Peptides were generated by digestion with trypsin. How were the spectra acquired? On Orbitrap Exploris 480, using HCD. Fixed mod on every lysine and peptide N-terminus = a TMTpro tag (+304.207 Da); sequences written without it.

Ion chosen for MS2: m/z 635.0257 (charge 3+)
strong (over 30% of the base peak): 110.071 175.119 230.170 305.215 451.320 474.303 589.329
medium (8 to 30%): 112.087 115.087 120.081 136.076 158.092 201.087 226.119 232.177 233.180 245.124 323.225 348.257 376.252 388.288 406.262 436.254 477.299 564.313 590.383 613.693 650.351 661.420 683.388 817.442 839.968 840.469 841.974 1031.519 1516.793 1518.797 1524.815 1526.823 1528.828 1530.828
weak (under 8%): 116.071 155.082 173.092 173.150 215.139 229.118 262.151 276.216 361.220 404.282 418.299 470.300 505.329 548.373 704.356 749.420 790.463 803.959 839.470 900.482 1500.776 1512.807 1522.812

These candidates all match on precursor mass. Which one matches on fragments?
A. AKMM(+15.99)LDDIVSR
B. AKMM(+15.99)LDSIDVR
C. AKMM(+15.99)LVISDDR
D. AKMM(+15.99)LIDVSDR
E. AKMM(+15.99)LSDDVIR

Option A, AKMM(+15.99)LDDIVSR. A count of matched b and y ions gives 9 for A, 6 for B, 5 for C, 5 for D and 6 for E.

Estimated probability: 0.95
Close rivals: AKM(+15.99)MLDDIVSR: 0.05
Ion assignments, assuming the first: y1 = 175.119 | y2 = 262.151 | y3 = 361.220 | y4 = 474.303 | y5 = 589.329 | y6 = 704.356 | y7 = 817.442 | b1 = 376.252 | b3^2 = 470.300 | y1-17 = 158.092 | y2-17 = 245.124 | y8-64 = 900.482 | y9-64 = 1031.519 | a1 = 348.257 | prec-64^3 = 613.693 | imm(R-17) = 112.087 | intact tag = 305.215